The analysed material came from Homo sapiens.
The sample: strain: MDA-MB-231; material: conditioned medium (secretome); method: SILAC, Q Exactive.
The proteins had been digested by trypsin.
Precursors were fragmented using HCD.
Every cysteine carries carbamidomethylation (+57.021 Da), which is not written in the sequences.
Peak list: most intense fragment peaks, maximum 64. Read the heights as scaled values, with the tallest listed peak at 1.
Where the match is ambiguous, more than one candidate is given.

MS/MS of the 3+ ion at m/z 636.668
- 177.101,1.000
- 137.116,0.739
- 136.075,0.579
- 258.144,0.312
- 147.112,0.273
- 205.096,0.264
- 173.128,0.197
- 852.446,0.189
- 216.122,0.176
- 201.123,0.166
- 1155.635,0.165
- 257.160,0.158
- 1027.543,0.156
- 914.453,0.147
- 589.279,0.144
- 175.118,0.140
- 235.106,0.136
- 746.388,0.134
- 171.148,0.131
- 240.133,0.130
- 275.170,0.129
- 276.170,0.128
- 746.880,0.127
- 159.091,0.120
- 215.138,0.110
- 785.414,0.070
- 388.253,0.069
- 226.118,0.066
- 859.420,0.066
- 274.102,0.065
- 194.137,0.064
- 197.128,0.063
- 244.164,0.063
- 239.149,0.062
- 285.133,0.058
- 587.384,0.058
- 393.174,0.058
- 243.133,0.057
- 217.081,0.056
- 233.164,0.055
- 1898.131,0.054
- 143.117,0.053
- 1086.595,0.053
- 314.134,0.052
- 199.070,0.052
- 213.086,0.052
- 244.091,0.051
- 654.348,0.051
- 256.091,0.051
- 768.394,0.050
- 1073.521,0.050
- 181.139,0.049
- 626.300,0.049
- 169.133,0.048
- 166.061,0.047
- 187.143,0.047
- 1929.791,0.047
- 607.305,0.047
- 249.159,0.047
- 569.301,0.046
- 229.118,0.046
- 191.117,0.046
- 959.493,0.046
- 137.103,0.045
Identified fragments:
y1 +K: 147.112
y2 +Q: 275.170
y3 +I: 388.253
y6 +SFY: 785.414
y7 +E: 914.453
y8 +L: 1027.543
y9 +K: 1155.635
y14^2: 852.446
b2 +GF: 205.096
y2-H2O: 257.160
y2-NH3: 258.144
y6-NH3: 768.394
a2: 177.101
internal TD-H2O: 199.070
internal LE-CO: 215.138
internal TD: 217.081
internal SF: 235.106
internal LE: 243.133
internal GTD-H2O: 256.091
internal GTD: 274.102
internal FK: 276.170
imm. Y: 136.075
Peptide: GFGTDFKKLESFYIQK [confident]
Calculated mass: 1906.9829 Da; Explained intensity: 52%; Species: Homo sapiens; Stretches of unproven order: G1-F2, G3-K7, S11-Y13